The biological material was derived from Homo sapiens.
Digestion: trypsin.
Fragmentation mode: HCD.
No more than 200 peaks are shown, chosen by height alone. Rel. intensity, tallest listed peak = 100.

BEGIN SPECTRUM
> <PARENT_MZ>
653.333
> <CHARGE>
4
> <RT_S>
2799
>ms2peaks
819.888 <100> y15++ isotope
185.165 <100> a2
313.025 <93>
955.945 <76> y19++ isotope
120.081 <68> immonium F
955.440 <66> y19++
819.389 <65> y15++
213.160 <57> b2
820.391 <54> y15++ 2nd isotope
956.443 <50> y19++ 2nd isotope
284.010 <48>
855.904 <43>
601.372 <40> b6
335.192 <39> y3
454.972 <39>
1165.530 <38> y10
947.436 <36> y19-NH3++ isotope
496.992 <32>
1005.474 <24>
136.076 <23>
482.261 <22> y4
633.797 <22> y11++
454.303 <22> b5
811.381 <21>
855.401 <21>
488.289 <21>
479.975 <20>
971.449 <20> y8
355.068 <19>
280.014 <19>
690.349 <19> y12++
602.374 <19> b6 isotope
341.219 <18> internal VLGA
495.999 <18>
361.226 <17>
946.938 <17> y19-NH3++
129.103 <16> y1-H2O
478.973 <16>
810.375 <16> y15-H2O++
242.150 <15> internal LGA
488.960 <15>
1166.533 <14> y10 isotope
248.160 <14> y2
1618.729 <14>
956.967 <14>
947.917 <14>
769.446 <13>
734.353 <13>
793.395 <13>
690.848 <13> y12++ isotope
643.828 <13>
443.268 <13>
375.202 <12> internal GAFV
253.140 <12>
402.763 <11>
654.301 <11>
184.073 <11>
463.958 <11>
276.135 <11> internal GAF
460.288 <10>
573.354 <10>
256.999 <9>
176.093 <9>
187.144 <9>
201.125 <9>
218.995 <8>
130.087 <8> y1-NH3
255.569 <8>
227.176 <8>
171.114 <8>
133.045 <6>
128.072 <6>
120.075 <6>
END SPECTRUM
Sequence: LVLGAFVGGSAGNSLTGHNNNFFSTK picked at isotope +1
Probability correct: 0.85
Competing matches: none in contention
Modifications: none; Monoisotopic mass: 2608.3034 Da; Intensity explained: 58%; Backbone bonds with an ion: 12 of 25; Protein match: Ficolin-1 (FCN1, O00602); Taxon: Homo sapiens; Residues the ladder does not order: L1-V2, L3-A5, G8-A11, G12-S14, G17-H18, N19-F22, T25-K26